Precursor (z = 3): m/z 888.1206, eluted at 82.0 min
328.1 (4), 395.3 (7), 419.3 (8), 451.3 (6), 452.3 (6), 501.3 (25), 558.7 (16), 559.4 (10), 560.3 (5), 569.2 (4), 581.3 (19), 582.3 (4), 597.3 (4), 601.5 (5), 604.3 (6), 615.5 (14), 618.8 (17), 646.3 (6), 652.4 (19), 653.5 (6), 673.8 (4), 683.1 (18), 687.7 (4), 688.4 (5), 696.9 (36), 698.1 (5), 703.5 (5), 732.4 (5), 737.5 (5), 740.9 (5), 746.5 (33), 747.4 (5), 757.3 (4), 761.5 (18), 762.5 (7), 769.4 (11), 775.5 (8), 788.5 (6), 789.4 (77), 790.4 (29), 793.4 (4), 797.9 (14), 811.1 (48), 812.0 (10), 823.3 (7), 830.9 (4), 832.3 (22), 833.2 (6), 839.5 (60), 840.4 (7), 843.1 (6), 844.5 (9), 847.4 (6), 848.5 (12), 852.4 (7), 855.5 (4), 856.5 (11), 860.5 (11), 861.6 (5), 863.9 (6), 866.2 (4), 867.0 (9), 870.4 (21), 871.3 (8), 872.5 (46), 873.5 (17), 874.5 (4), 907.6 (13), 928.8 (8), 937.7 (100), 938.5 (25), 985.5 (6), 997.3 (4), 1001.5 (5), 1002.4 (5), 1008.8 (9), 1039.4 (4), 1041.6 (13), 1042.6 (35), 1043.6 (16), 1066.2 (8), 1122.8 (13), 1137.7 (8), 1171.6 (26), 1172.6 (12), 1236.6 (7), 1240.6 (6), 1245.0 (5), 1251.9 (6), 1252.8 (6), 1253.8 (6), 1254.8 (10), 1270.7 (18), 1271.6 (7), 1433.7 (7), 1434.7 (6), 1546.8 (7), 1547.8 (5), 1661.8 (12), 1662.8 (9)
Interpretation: [TMTpro]-FEAHPN[Deamidated]DLYVEGLPENIPFR
Conf.: 95%
Formula: C117[13C]7H181N27[15N]2O36
Monoisotopic mass: 2661.3400 Da
Explained intensity: 62%
Cleavages seen: 15 of 19
Source protein: General transcription factor II-I (GTF2I, P78347)
Protein's organism: Homo sapiens
Neutral mass: 2661.340 Da
Peak assignments:
395.3 b4++
419.3 y3
501.3 b6++
558.7 b7++
581.3 b2
582.3 b2 M+1
615.5 b8++
646.3 y5
652.4 b3
653.5 b3 M+1
696.9 b9++
746.5 b10++
775.5 y6
789.4 b4
790.4 b4 M+1
811.1 b11++
839.5 b12++
855.5 y7-NH3
872.5 y7
873.5 y7 M+1
937.7 y16++
985.5 y8
1001.5 b6
1041.6 y18++
1042.6 y9
1043.6 y9 M+1
1066.2 b16++
1122.8 b17++
1171.6 y10
1172.6 y10 M+1
1270.7 y11
1271.6 y11 M+1
1433.7 y12
1434.7 y12 M+1
1546.8 y13
1547.8 y13 M+1
1661.8 y14
1662.8 y14 M+1

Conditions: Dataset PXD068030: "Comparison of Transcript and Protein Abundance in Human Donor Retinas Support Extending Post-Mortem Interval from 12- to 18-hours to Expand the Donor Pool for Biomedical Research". The biological material was derived from Homo sapiens. The sample: material: retina (macular punch inferior to fovea); mixed in multiplex: post-mortem interval 12 h and 18 h, 7 donors; fraction: high pH fraction 22% acetonitrile. Digest: trypsin. Fragmentation: CID; instrument: Orbitrap Eclipse. Fragment masses are of low resolution, good to about 0.5 m/z.